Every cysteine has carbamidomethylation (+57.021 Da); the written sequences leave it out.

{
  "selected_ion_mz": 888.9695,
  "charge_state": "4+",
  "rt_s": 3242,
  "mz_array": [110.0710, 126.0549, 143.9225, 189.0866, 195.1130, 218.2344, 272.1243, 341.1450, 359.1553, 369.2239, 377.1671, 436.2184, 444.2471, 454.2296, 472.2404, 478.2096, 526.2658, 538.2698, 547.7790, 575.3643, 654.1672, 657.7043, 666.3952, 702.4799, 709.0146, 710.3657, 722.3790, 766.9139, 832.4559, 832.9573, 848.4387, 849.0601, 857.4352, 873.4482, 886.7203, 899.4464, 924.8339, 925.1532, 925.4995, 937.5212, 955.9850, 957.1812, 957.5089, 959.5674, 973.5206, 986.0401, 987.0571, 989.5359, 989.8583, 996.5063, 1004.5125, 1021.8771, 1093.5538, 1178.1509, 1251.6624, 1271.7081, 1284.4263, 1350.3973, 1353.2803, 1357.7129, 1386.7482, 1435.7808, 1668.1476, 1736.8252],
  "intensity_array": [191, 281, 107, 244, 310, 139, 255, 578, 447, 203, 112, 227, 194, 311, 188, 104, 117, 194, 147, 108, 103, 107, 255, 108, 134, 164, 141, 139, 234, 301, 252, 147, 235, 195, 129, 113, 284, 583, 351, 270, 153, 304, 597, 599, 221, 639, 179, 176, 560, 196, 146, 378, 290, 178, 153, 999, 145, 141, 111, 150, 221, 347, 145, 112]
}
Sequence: STTSLPPPPPSHPASQPPLPASHPSQPPVPSLPPR [0.90]
PTMs: none; Calculated monoisotopic mass: 3551.8525 Da; Error: -1.0 ppm; Species: Homo sapiens; Precursor neutral mass: 3551.849 Da; Order not fixed by the main ion series: S1-T2, T3-S4, P9-Q16, P18-L19, P20-H23, P24-Q26, P27-V29, P30-L32, P33-R35
Explained peaks: 1271.71 = y12, 986.04 = y19++, 959.57 = y9, 957.51 = b10-H2O, 359.16 = b4-H2O, 1021.88 = y30+++, 195.11 = int(PP), 957.18 = y28+++, 832.96 = y16++ M+1, 924.83 = y27+++, 937.52 = y18++, 272.12 = b3-H2O, 666.40 = y6, 189.09 = b2, 832.46 = y16++, 1386.75 = y27++, 369.22 = y3, 110.07 = imm H, 472.24 = b5-H2O, 989.54 = y29+++, 377.17 = b4, 657.70 = y19+++

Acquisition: organism=Homo sapiens. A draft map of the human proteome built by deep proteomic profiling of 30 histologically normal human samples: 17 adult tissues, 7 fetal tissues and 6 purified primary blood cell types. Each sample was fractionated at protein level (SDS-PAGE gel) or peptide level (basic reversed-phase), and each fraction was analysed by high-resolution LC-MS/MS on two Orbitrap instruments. The sample: clinical group: histologically normal; time: adult; material: CD8+ T cells; extract: SDS-PAGE gel protein fractionation; method: gel fractionation, LTQ Orbitrap Elite; fraction: 08. Precursor fragmentation: HCD.